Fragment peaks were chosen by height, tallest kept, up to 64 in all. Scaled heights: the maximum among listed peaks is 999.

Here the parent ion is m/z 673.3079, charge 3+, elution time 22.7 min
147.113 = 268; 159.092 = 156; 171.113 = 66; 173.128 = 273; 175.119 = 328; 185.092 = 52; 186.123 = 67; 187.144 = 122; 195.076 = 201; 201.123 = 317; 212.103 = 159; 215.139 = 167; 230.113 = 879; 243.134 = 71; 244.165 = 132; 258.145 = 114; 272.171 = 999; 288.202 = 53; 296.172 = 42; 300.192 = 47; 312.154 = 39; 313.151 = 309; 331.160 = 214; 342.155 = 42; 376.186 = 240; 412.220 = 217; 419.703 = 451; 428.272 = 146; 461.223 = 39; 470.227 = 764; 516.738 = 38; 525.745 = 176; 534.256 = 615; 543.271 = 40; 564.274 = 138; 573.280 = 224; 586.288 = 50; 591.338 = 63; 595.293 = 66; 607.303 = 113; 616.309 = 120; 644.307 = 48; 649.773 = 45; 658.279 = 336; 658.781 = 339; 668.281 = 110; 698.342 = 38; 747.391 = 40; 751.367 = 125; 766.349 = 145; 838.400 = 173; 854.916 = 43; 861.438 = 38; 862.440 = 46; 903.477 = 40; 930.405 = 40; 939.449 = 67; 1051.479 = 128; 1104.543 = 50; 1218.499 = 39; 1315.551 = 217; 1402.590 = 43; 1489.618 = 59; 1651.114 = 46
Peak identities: {"175.119": "y1+", "272.171": "y2+", "428.272": "y3+", "591.338": "y4+", "296.172": "y4++", "751.367": "y5+", "376.186": "y5++", "838.400": "y6+", "419.703": "y6++", "939.449": "y7+", "470.227": "y7++", "534.256": "y8++", "1218.499": "y9+", "1315.551": "y10+", "658.279": "y10++", "1402.590": "y11+", "1489.618": "y12+", "230.113": "b2+", "331.160": "b3+", "461.223": "y7-H2O++", "525.745": "y8-NH3++", "212.103": "b2-H2O+", "313.151": "b3-H2O+", "412.220": "b4-H2O+", "173.128": "internal TV-CO", "185.092": "internal SP", "201.123": "internal TV", "300.192": "internal TVV", "658.781": "y10++ isotope"}
Suggested sequence: TQTVVSSPC[+47.9847]QTSC[+57.0215]YRPR
Assignment confidence: probable
Elemental formula: C80H132N26O31S2 | Cleavages seen: 14 of 16

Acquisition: The sample is from Capra hircus. Experimental condition: material: rumen fluid. Proteins were cut into peptides with trypsin. Measured on Q Exactive HF.